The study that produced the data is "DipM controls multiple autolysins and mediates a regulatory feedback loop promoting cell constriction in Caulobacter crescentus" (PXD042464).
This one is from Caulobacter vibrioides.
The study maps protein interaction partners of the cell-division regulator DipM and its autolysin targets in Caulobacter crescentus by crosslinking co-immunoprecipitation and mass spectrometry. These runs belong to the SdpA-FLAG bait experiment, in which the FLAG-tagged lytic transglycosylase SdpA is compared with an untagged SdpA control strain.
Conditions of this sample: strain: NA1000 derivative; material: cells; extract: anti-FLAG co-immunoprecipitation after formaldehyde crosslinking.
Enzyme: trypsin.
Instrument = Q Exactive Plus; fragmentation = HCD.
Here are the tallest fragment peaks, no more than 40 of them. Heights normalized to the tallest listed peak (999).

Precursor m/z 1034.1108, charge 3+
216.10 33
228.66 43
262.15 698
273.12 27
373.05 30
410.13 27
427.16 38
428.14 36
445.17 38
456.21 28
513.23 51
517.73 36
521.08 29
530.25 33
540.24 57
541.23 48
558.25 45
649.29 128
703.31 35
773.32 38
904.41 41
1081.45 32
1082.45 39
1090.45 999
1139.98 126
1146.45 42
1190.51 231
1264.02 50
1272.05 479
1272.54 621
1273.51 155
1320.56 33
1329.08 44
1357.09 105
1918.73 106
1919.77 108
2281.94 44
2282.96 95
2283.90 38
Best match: GDNTGIYTVPAGC(+57.02)YFFMGDNRDNSADSR (0.90)
Chemical formula: C130H190N38O47S2
Theoretical neutral mass: 3099.3087 Da
Mass error: +0.6 ppm
Matched intensity: 67%
Bond coverage: 9 of 27
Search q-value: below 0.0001
Taxon: Caulobacter vibrioides
Measured neutral mass: 3099.311 Da
Residues whose order the peaks leave open: G1-T4, P10-D19, N20-D22, N23-D26, S27-R28
Peak labels: 216.10 is y4-NH3++, 262.15 is y2, 273.12 is NTG internal, 427.16 is b5-H2O, 428.14 is b5-NH3, 445.17 is b5, 517.73 is y9++, 530.25 is a6, 540.24 is b6-H2O, 541.23 is b6-NH3, 558.25 is b6, 649.29 is y6, 703.31 is b7-H2O, 904.41 is b9-NH3, 1081.45 is y19-H2O++, 1090.45 is y19++, 1139.98 is y20++, 1190.51 is y21++, 1272.05 is y22++, 1357.09 is y24++